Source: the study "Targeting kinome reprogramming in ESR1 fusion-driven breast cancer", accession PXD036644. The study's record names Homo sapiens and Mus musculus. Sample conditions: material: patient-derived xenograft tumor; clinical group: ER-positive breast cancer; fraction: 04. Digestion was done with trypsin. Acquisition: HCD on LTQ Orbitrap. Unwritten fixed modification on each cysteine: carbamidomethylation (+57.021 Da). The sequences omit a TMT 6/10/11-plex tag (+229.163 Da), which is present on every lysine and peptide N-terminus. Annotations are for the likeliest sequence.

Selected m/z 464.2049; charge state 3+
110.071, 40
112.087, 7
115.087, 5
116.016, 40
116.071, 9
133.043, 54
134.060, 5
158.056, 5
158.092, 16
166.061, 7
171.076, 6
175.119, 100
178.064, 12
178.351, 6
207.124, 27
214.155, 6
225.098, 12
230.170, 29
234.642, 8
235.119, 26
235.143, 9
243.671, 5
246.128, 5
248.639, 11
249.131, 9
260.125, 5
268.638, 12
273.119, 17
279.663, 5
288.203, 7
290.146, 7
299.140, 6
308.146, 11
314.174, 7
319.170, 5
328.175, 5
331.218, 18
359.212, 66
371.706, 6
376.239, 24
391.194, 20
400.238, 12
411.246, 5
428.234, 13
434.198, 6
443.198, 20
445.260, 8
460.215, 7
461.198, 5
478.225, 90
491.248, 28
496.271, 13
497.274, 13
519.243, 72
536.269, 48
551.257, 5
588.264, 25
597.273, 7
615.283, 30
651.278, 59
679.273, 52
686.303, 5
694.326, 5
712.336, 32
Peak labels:
imm H 110.071
imm R-17 112.087
imm C(cam) 133.043
y1-17 158.092
y1 175.119
internal PH-28 207.124
internal HS 225.098
whole tag 230.170
internal PH 235.119
y2-17 273.119
y2 290.146
y5-18(2+) 299.140
y5(2+) 308.146
a1 331.218
b1 359.212
y3 391.194
y4-18 460.215
y4-17 461.198
y4 478.225
a2 491.248
b2 519.243
y5-18 597.273
y5 615.283
a3 651.278
b3 679.273
y6-18 694.326
y6 712.336
Sequence: ECCPHSTDR (confident, 99%)
Monoisotopic mass: 1389.5968 Da | Precursor mass error: -2.8 ppm | Bonds covered: 8 of 8 | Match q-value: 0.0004 | Observed mass: 1389.593 Da | Termini: one end was not made by the enzyme